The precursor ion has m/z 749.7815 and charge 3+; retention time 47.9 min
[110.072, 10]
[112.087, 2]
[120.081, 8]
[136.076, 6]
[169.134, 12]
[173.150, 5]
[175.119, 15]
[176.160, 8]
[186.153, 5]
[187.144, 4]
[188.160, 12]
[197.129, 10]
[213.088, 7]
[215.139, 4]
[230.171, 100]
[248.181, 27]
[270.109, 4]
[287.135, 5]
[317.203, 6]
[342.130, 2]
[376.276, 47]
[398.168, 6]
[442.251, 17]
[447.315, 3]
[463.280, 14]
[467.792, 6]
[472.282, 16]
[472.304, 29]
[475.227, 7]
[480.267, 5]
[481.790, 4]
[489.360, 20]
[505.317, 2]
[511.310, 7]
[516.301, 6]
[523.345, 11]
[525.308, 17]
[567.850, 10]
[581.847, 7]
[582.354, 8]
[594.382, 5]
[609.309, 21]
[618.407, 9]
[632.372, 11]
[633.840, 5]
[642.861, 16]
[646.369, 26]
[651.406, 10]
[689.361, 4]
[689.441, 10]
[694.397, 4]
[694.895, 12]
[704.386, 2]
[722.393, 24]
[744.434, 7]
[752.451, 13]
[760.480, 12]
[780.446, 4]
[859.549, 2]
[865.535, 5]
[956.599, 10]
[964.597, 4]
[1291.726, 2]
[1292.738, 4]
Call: (+229.16)-PDK(+229.16)YSLEPVAAELK(+229.16)
P(correct): 99%
Mods: a TMT 6/10/11-plex tag on the N-terminus, a TMT 6/10/11-plex tag on K3 and a TMT 6/10/11-plex tag on K14; Share of listed intensity explained: 45%; Source protein: Phosphoglycerate kinase 1 (Pgk1, P09411); Residues the ladder does not order: P1-D2, K3-Y4
Annotation: 230.171 = cleaved tag, 376.276 = y1, 646.369 = b7^2+, 489.360 = y2, 442.251 = b2, 525.308 = b5^2+, 694.895 = b8^2+, 760.480 = y5, 956.599 = y7, 689.441 = y4, 618.407 = y3, 582.354 = b6^2+ isotope, 581.847 = b6^2+, 744.434 = b9^2+, 136.076 = imm Y, 516.301 = b5-H2O^2+, 481.790 = b4^2+, 859.549 = y6, 1291.726 = b7

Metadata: Organism of origin: Mus musculus. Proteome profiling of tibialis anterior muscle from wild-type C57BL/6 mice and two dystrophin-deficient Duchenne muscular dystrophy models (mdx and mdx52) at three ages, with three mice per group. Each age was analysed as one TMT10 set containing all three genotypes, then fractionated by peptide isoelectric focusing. The sample: strain: C57BL/6 background; material: tibialis anterior muscle; health: mixed: healthy and Duchenne muscular dystrophy models; time: 80 weeks of age; multiplexed genotypes: wild type, mdx, mdx52 (3 mice each); fraction: IEF fraction 60. Digestion enzyme: trypsin. For these measurements the instrument was Q Exactive and fragmentation was done by HCD.